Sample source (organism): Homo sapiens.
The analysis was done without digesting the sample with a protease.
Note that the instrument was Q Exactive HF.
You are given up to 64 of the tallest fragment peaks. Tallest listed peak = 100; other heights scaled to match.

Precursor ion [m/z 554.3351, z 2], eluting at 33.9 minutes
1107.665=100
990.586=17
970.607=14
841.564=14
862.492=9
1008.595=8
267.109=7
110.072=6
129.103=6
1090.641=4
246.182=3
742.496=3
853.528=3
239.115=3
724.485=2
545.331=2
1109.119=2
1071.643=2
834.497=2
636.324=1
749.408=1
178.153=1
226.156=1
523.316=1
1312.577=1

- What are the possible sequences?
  {"HEVNRILKV": "99%"}

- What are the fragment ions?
  110.072: imm(H)
239.115: a2+
246.182: y2+
267.109: b2+
545.331: precursor-H2O++
636.324: b5+
742.496: y6+
749.408: b6+
834.497: a7+
841.564: y7+
862.492: b7+
970.607: y8+
990.586: b8+
1107.665: precursor+